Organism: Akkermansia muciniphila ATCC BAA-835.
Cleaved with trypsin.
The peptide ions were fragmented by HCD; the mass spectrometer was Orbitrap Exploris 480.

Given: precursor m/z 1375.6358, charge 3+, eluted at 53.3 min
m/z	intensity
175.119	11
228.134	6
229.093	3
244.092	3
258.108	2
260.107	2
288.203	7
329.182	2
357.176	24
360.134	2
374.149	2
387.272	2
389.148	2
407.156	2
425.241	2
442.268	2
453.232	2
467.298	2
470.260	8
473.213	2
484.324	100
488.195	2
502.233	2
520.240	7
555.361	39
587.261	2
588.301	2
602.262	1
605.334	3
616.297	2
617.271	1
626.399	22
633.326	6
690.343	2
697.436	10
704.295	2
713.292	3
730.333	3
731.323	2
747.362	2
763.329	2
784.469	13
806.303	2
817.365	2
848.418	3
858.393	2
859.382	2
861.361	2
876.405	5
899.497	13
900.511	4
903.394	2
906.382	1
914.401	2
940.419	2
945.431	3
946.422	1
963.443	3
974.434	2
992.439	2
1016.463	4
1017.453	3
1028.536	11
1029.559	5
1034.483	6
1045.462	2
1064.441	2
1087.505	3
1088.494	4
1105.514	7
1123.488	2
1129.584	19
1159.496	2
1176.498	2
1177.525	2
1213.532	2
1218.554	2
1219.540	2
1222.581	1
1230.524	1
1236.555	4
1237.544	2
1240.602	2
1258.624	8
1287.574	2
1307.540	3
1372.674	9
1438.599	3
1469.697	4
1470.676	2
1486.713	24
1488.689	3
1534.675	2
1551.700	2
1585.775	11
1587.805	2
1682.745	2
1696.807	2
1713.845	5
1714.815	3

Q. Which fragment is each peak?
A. 175.12 [y1]; 288.20 [y2]; 387.27 [y3]; 484.32 [y4]; 555.36 [y5]; 626.40 [y6]; 697.44 [y7]; 784.47 [y8]; 899.50 [y9]; 1028.54 [y10]; 1129.58 [y11]; 1258.62 [y12]; 1372.67 [y13]; 1486.71 [y14]; 1585.78 [y15]; 1713.85 [y16]; 228.13 [b2]; 357.18 [b3]; 470.26 [b4]; 633.33 [b5]; 690.34 [b6]; 747.36 [b7]; 876.41 [b8]; 963.44 [b9]; 1034.48 [b10]; 1105.51 [b11]; 1236.56 [b12]; 1551.70 [b15]; 1682.75 [b16]; 467.30 [y4-NH3]; 1469.70 [y14-NH3]; 1696.81 [y16-NH3]; 848.42 [y16-H2O++]; 453.23 [b4-NH3]; 616.30 [b5-NH3]; 858.39 [b8-H2O]; 859.38 [b8-NH3]; 945.43 [b9-H2O]; 946.42 [b9-NH3]; 1016.46 [b10-H2O]; 1017.45 [b10-NH3]; 1087.51 [b11-H2O]; 1088.49 [b11-NH3]; 1218.55 [b12-H2O]; 1219.54 [b12-NH3]; 1534.68 [b15-NH3]; 329.18 [a3]; 442.27 [a4]; 229.09 [internal NN]; 244.09 [internal NE]; 258.11 [internal QE]; 260.11 [internal MQ]; 360.13 [internal NNM]; 374.15 [internal NMQ]; 389.15 [internal MQE]; 407.16 [internal YGGE]; 488.20 [internal NNMQ]; 502.23 [internal LMQE]; 520.24 [internal NELY]

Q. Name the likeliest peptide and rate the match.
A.
- INELYGGESAAMSDLMQELNNMQVNNETEDSAAAPVIR: 98%

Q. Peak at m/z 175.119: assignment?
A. m/z: 175.119 | Ion: y1 | Description: the last residue (R), charge 1+

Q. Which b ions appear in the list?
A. b2, b3, b4, b5, b6, b7, b8, b9, b10, b11, b12, b15 and b16.

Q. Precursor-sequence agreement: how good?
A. Against the calculated m/z of 1375.6330, the error is +2.0 ppm.